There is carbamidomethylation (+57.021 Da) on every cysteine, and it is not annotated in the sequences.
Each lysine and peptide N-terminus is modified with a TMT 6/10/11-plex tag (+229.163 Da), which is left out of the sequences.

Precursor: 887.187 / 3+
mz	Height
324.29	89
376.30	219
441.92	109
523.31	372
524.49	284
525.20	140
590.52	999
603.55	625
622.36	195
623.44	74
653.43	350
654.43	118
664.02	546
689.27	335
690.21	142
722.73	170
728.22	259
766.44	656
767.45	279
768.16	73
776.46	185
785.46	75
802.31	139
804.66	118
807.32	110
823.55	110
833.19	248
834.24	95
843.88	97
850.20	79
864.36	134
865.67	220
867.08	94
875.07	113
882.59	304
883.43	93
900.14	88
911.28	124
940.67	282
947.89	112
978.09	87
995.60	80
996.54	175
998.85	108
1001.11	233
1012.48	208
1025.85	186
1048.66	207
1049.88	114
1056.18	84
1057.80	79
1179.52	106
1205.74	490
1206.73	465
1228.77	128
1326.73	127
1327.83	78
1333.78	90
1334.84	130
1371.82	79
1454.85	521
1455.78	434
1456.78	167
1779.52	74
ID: VNPILGPQMFQPILPYVFK
P(correct): 99%
Alternatives: none
Formula: C124[13C]8H205N25[15N]2O28S | Calculated mass: 2658.5377 Da | Precursor neutral mass: 2658.539 Da | Order not shown by the fragments: V1-I4, P7-Q8
Fragment ions: 376.30 [y1]; 523.31 [y2]; 622.36 [y3]; 785.46 [y4]; 882.59 [y5]; 441.92 [y5 2+]; 995.60 [y6]; 1205.74 [y8]; 603.55 [y8 2+]; 1333.78 [y9]; 947.89 [y14 2+]; 653.43 [b4]; 766.44 [b5]; 823.55 [b6]; 1048.66 [b8]; 590.52 [b9 2+]; 1326.73 [b10]; 664.02 [b10 2+]; 1454.85 [b11]; 728.22 [b11 2+]; 776.46 [b12 2+]; 833.19 [b13 2+]; 623.44 [y3 isotope]; 654.43 [b4 isotope]; 883.43 [y5 isotope]; 1206.73 [y8 isotope]; 1327.83 [b10 isotope]; 1455.78 [b11 isotope]

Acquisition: Organism of origin: Homo sapiens. Conditions of this sample: fraction: 18. Proteins were cut into peptides with trypsin. Measured on Orbitrap Fusion Lumos (CID). Fragment tolerance: 0.5 m/z.